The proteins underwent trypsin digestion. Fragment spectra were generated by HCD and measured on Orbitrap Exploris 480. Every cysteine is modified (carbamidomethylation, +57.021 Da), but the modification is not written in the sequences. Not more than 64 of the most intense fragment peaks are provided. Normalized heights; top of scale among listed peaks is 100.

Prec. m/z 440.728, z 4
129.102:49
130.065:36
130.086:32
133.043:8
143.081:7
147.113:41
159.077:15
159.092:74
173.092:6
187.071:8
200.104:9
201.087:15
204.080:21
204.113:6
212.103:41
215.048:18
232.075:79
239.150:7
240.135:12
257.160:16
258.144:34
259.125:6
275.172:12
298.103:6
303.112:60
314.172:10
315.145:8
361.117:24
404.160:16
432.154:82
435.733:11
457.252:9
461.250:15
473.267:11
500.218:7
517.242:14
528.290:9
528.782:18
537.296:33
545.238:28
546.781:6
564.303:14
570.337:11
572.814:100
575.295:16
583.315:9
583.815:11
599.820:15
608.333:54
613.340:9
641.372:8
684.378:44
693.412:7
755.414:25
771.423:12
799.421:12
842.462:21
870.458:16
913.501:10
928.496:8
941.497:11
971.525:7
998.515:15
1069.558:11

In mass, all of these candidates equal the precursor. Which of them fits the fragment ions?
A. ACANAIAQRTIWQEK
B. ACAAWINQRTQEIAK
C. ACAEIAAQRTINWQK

Option C. Matched b and y ions per candidate: 3 for A, 3 for B and 12 for C.

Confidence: near certain
Fragment matches: 147.113: y(1), 275.172: y(2), 461.250: y(3), 575.295: y(4), 473.267: y(7)(2+), 537.296: y(8)(2+), 572.814: y(9)(2+), 608.333: y(10)(2+), 232.075: b(2), 303.112: b(3), 432.154: b(4), 545.238: b(5), 129.102: y(1)-H2O, 130.086: y(1)-NH3, 257.160: y(2)-H2O, 258.144: y(2)-NH3, 928.496: y(7)-NH3, 528.290: y(8)-H2O(2+), 528.782: y(8)-NH3(2+), 564.303: y(9)-NH3(2+), 599.820: y(10)-NH3(2+), 204.080: a(2), 404.160: a(4), 517.242: a(5), 143.081: internal-AA, 173.092: internal-AE-CO, 200.104: internal-AQ, 201.087: internal-AE, 314.172: internal-AEI, 315.145: internal-WQ, 361.117: internal-CAE, 457.252: internal-AQRT, 133.043: imm C(cam), 159.092: imm W